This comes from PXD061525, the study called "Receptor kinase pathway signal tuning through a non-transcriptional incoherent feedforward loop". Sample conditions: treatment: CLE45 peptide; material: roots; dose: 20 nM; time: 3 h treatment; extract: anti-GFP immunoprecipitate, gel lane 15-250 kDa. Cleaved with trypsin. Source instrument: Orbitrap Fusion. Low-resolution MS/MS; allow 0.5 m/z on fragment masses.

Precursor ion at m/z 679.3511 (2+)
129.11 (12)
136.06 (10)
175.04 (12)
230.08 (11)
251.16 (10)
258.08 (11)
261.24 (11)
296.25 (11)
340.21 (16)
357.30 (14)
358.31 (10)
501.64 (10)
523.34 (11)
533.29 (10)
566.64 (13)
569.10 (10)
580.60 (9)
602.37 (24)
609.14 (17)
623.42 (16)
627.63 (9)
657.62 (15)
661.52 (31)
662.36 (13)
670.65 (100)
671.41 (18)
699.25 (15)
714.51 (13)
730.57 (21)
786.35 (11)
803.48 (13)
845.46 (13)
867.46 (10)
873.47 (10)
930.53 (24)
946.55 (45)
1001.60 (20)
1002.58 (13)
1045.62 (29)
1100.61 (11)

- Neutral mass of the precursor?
  Evaluating 2 × (m/z − 1.00728) gives 1356.688 Da.

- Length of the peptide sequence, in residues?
  13 amino acid residues.

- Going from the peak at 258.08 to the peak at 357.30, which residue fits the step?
  The match is valine (V): gap 99.22, residue mass 99.07.

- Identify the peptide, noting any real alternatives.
  QEVAGSSPELVNK
Probability: 99%
Other possibilities: n/a

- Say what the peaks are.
  parent-H2O++ 670.65
y5+ 602.37
y9+ 930.53
y10+ 1001.60
b3-NH3+ 340.21
y6+ 699.25
b3+ 357.30
y10+ iso1 1002.58
y1-H2O+ 129.11
b2+ 258.08
a2+ 230.08
y2+ 261.24
y7+ 786.35
y11+ 1100.61
y8+ 873.47
b9-H2O+ 867.46
y10++ 501.64

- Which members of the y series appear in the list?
  y2, y5, y6, y7, y8, y9, y10 and y11.

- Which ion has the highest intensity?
  The peak at m/z 670.65 comes from parent-H2O++, that is, the whole peptide after loss of water.

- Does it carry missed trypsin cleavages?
  Missed sites: 0.